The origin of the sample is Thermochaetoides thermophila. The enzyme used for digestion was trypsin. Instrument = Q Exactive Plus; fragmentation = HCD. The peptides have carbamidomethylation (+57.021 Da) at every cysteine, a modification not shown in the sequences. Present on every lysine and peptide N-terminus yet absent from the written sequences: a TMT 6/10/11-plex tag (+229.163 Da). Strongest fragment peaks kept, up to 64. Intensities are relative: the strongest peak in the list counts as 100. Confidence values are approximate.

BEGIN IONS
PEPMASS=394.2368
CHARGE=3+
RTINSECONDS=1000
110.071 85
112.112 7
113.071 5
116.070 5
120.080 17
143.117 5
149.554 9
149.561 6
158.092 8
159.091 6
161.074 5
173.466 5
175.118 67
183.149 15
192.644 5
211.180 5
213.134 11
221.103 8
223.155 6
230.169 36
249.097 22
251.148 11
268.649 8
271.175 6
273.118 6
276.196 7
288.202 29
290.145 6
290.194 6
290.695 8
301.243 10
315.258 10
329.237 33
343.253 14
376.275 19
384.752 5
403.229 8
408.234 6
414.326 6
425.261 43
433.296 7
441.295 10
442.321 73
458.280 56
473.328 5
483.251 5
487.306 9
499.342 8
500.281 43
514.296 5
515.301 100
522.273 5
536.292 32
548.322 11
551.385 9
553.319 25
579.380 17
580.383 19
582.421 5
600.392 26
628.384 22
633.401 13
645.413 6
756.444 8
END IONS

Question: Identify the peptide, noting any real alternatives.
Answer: IDGLQHLR - confident

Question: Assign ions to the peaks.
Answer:
m/z 110.071: Imm-H
m/z 158.092: y1-NH3
m/z 175.118: y1
m/z 213.134: y3^2+
m/z 223.155: int(HL-CO)
m/z 230.169: whole tag
m/z 251.148: int(HL)
m/z 268.649: y4-NH3^2+
m/z 271.175: y2-NH3
m/z 288.202: y2
m/z 315.258: a1
m/z 343.253: b1
m/z 408.234: y3-NH3
m/z 425.261: y3
m/z 458.280: b2
m/z 487.306: a3
m/z 515.301: b3
m/z 536.292: y4-NH3
m/z 553.319: y4
m/z 600.392: a4
m/z 628.384: b4
m/z 756.444: b5